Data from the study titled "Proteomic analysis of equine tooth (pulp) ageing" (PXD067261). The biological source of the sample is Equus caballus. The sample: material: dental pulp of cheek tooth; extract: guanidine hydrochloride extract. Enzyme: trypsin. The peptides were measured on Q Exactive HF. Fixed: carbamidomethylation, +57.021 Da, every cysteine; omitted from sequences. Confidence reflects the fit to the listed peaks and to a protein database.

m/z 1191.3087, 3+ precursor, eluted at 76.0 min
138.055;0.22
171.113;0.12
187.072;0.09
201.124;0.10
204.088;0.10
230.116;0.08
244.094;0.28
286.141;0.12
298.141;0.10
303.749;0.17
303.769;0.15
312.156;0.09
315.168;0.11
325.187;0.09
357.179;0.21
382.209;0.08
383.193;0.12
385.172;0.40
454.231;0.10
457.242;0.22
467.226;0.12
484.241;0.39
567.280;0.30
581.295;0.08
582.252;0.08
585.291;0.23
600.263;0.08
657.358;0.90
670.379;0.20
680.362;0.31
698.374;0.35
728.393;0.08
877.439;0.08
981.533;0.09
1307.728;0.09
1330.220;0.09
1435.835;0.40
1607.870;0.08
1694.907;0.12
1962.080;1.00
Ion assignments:
657.358	y7
728.393	y8
1435.835	y14
1607.870	y16
1694.907	y17
1962.080	y20
981.533	y20++
1330.220	y27++
187.072	b2
244.094	b3
600.263	b7
315.168	y3-H2O
467.226	b6-H2O
582.252	b7-H2O
171.113	internal GI
201.124	internal VT
286.141	internal GID
325.187	internal VAPG
357.179	internal AGID
385.172	internal PTGE
454.231	internal PGGLE
484.241	internal PTGEV
585.291	internal PTGEVT
Candidate: GEGAGIDVTLPTGEVTLPGISGDIRLPEVAPGGLEGK
How sure: very likely
Chemical formula: C156H259N41O54 | Calculated mass: 3570.8781 Da | Precursor error: +7.3 ppm | Explained intensity: 66% | Bond coverage: 10 of 36 | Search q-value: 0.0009 | From protein: AHNAK nucleoprotein (AHNAK, A0A3Q2HJF2) | Order taken from the database: G1-E2, A4-D7, V8-L10, P11-L17, P18-I20, G22-D23, I24-V29, P31-K37